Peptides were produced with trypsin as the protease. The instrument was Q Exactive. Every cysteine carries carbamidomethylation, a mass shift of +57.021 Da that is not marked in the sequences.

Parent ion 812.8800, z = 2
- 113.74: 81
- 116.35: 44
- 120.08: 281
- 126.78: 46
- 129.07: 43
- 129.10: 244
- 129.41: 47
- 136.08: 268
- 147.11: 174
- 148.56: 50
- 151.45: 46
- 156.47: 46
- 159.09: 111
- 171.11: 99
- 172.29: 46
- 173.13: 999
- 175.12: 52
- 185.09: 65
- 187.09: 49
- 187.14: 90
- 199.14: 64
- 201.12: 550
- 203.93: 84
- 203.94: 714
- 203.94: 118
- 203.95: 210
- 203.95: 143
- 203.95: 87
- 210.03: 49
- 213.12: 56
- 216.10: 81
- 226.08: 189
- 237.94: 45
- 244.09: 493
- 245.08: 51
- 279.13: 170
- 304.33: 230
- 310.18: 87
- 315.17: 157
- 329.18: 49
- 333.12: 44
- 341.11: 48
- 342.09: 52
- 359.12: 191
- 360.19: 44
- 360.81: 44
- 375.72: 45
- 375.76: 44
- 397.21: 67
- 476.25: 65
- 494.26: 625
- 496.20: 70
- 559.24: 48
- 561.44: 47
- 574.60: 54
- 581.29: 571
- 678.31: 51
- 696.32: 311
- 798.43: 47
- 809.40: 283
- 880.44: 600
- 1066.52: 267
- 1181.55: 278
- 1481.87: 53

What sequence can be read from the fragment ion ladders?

Precursor: m/z 812.8800; charge: 2+; neutral mass: 1623.745 Da.

y-ion series, C-terminus onward, starting at 19.018 (water plus a proton):
y1 147.11: +128.09 = K
y2 310.18: +163.07 = Y
y3 397.21: +87.03 = S
y4 494.26: +97.05 = P
y5 581.29: +87.03 = S
y6 696.32: +115.03 = D
y7 809.40: +113.08 = L/I
y8 880.44: +71.04 = A
y9 1066.52: +186.08 = W
y10 1181.55: +115.03 = D
Whole peptide (MH+) minus the last y ion: 443.20 = a stretch of undetermined residues

We read the b series from the N-terminus, starting from a proton (1.007):
b2 201.12: +200.11 = a gap that fits L/I + S, or T + V (order open)
b3 315.17: +114.05 = N
b5 559.24: +244.07 = a gap that fits D + E, or M(+15.99) + P (order open)

Joining the ladders at b 315.17 and y 1181.55: 129.04 = E

Sequence with mass gaps: (200.11 Da)NEDWALDSPSYK. L = Leu or Ile.

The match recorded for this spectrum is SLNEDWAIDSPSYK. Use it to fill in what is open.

200.11: SL, 200.116 by calculation
Whole peptide: calculated 1623.742 Da, measured 1623.745.

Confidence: confident, 99%
Assigned peaks: 129.10 y1-H2O, 136.08 imm(Y), 147.11 y1, 159.09 imm(W), 173.13 a2, 185.09 internal SP, 201.12 b2, 216.10 internal NE-CO, 226.08 internal NE-H2O, 244.09 internal NE, 245.08 internal ED, 310.18 y2, 315.17 b3, 341.11 internal NED-H2O, 359.12 internal NED, 397.21 y3, 476.25 y4-H2O, 494.26 y4, 559.24 b5, 581.29 y5, 678.31 y6-H2O, 696.32 y6, 809.40 y7, 880.44 y8, 1066.52 y9, 1181.55 y10